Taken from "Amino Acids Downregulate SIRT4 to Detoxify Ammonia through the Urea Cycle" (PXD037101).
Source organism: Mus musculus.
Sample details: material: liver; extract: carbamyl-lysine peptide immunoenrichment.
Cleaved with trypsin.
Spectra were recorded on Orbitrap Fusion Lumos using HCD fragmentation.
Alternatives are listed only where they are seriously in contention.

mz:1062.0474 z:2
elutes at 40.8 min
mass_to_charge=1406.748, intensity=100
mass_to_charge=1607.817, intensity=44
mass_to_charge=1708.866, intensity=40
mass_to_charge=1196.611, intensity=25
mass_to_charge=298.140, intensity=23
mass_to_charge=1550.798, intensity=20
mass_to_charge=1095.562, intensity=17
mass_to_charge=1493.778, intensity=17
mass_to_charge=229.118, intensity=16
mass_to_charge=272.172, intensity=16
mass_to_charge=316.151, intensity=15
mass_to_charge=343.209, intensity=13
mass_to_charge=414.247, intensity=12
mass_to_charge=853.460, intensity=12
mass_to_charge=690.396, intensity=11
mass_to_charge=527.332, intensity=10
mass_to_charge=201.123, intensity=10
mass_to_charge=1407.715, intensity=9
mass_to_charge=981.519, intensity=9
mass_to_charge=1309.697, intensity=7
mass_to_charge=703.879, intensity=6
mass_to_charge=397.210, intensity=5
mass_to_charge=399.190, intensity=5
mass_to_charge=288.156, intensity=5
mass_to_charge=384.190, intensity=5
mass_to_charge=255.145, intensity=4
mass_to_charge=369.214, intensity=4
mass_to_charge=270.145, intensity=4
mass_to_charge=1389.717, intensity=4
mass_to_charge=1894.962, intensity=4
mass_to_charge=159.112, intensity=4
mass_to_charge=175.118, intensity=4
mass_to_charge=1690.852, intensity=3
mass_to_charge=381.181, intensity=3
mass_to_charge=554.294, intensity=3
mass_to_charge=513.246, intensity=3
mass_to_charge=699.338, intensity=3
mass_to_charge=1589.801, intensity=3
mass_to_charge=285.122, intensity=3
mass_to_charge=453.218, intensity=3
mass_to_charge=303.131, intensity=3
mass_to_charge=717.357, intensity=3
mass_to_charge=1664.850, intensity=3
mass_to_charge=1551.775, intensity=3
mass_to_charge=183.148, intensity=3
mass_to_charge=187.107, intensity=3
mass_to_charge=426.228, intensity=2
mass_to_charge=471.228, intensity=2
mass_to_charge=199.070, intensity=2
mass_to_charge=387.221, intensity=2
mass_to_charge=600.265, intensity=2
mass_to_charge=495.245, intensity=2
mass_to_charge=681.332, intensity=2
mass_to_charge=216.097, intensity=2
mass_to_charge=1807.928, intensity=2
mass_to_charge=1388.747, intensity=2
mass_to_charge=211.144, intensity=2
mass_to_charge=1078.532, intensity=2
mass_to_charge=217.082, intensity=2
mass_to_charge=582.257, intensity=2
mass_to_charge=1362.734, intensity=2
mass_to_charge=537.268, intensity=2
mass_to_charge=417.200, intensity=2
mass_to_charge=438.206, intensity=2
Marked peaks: 175.118 -> y1 | 272.172 -> y2 | 343.209 -> y3 | 414.247 -> y4 | 527.332 -> y5 | 690.396 -> y6 | 853.460 -> y7 | 981.519 -> y8 | 1095.562 -> y9 | 1196.611 -> y10 | 1309.697 -> y11 | 1406.748 -> y12 | 703.879 -> y12++ | 1493.778 -> y13 | 1550.798 -> y14 | 1607.817 -> y15 | 1708.866 -> y16 | 1807.928 -> y17 | 1894.962 -> y18 | 229.118 -> b2 | 316.151 -> b3 | 255.145 -> y2-NH3 | 1078.532 -> y9-NH3 | 1388.747 -> y12-H2O | 1389.717 -> y12-NH3 | 1589.801 -> y15-H2O | 1690.852 -> y16-H2O | 298.140 -> b3-H2O | 397.210 -> b4-H2O | 699.338 -> b8-H2O | 201.123 -> a2 | 288.156 -> a3 | 159.112 -> SV-CO internal | 183.148 -> PL-CO internal | 187.107 -> SV internal | 199.070 -> ES-H2O internal | 211.144 -> PL internal | 216.097 -> TN internal | 217.082 -> ES internal | 303.131 -> TGGS internal | 417.200 -> ESVT internal | 554.294 -> PLTNQ internal | 717.357 -> PLTNQY internal
Sequence: VESVTGGSPLTNQYYLAAPR (confidence 99%)
Mods: none; Elemental formula: C94H147N25O31; Matched intensity: 88%; Bonds covered: 18 of 19; From protein: All-trans-retinol 13,14-reductase (Retsat, Q64FW2); Species: Mus musculus; Residues whose order the peaks leave open: V1-E2